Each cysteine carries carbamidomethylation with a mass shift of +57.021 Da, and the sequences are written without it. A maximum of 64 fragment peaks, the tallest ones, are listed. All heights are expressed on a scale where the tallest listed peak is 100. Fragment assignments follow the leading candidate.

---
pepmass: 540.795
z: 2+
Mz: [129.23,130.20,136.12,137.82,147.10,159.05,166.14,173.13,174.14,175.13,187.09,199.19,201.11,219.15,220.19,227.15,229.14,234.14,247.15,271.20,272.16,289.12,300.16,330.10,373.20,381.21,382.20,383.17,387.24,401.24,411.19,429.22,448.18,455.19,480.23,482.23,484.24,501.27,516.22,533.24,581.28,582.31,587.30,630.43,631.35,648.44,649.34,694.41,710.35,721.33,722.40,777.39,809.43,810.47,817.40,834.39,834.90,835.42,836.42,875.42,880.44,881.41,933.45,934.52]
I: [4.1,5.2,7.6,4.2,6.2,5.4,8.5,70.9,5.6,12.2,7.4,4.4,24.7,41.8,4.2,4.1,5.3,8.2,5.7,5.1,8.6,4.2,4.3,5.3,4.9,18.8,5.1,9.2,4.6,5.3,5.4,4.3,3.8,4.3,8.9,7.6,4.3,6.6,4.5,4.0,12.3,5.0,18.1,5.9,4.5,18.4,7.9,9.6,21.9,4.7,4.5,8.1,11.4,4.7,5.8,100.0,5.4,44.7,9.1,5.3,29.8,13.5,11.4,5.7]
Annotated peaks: y1 +R (175.13), y3 +LV (387.24), y4 +N (501.27), y5 +F (648.44), y6 +E (777.39), y7 +G (834.39), y8 +V (933.45), b2 +FV (247.15), b6 (694.41), y4-NH3 (484.24), y7-NH3 (817.40), b2-H2O (229.14), a2 (219.15), y5 iso1 (649.34), y8 iso1 (934.52)
Proposed peptide: FVGEFNLVR
Reliability: very strong, 99%
Formula: C51H77N13O13
Monoisotopic mass: 1079.5764 Da
Intensity explained: 34%
Bonds covered: 7 of 8
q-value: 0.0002
Source protein: MORN motif containing protein (Tery_1013, Q117D4)
Position in protein: 130-138
Observed mass: 1079.575 Da
Residues whose order the peaks leave open: L7-V8

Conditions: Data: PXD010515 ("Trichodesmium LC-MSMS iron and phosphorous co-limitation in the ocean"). The sample comes from Trichodesmium erythraeum IMS101. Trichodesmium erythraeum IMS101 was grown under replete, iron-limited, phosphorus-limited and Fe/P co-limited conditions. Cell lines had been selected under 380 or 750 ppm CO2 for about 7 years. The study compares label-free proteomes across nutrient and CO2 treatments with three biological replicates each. The sample was digested using trypsin. Spectrometer: Orbitrap Fusion. Expect fragment mass errors of up to 0.5 m/z.